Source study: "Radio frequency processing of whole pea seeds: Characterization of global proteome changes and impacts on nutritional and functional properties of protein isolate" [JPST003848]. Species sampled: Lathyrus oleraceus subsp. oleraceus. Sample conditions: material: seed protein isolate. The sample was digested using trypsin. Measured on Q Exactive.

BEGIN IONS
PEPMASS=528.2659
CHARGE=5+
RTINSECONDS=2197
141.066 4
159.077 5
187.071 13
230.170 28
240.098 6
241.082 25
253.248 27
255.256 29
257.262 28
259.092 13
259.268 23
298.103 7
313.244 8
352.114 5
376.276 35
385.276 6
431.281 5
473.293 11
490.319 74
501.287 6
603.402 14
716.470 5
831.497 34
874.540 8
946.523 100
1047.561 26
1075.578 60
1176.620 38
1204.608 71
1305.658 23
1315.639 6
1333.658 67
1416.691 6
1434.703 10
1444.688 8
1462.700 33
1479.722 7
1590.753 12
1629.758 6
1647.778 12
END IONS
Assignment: (tmt)-K(tmt)EDDEEEEQGEEEINK(tmt) (prob. 99%)
Intensity explained: 74%
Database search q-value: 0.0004
Precursor neutral mass: 2636.293 Da
Stretches of unproven order: K1-E2
Explained peaks: [(376.276, "y1"), (490.319, "y2"), (603.402, "y3"), (1047.561, "y7"), (716.470, "b2"), (831.497, "b3"), (946.523, "b4"), (1204.608, "b6"), (1333.658, "b7"), (1462.700, "b8"), (1590.753, "b9"), (1647.778, "b10"), (473.293, "y2-NH3"), (1315.639, "b7-H2O"), (1444.688, "b8-H2O"), (1629.758, "b10-H2O"), (1176.620, "a6"), (1305.658, "a7"), (1434.703, "a8"), (159.077, "int GE-CO"), (187.071, "int GE"), (241.082, "int EE-H2O"), (259.092, "int EE"), (230.170, "cleaved tag")]